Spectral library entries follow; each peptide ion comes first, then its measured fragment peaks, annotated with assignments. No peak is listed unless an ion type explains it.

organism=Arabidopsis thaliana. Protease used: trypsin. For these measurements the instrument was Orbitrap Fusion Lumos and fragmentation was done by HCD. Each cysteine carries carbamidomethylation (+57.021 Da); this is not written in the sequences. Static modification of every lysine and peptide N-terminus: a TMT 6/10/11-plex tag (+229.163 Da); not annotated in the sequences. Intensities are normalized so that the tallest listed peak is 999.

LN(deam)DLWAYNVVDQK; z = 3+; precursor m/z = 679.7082
136.076	706 imm(Y)
159.092	256 imm(W)
230.170	236 tag ion
278.114	230 YN internal
343.255	108 b1
349.152	62 AYN internal
376.276	396 y1
458.282	244 b2
487.309	156 y2-NH3
504.335	655 y2
573.309	282 b3
619.362	830 y3
686.393	421 b4
718.431	731 y4
817.498	108 y5
844.478	129 a5
872.473	498 b5
915.515	98 a6
931.541	96 y6
943.509	999 b6
1106.573	214 b7
1220.614	263 b8
P(correct): 0.99

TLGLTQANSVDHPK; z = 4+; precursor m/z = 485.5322
110.071	237 imm(H)
230.170	666 tag ion
376.277	459 y1
444.303	169 b2
473.330	999 y2
501.325	855 b3
513.284	188 y7²⁺
548.804	283 y8²⁺
586.414	181 a4
604.320	144 y9-NH3²⁺
610.388	140 y3
614.408	479 b4
715.456	118 b5
P(correct): 0.99

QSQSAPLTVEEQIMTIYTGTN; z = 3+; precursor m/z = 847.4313
133.061	164 y1
136.076	59 imm(Y)
159.076	51 SA internal
201.123	53 TV internal
216.098	58 y2-H2O
234.108	81 y2
260.124	52 TGT internal
265.118	53 YT internal
273.119	119 y3-H2O
294.181	263 PLT-H2O internal
312.192	73 PLT internal
369.140	55 EEQ-H2O internal
374.167	91 y4-H2O
387.152	63 EEQ internal
537.231	67 y5-H2O
540.304	59 PLTVE internal
573.320	71 b3
642.343	64 b4-H2O
660.352	171 b4
669.346	60 PLTVEE internal
703.395	87 a5
713.377	60 b5-H2O
731.389	999 b5
941.526	212 b7
1024.561	124 b8-H2O
1042.573	219 b8
1141.641	147 b9
1270.684	125 b10
1399.724	63 b11
P(correct): 0.98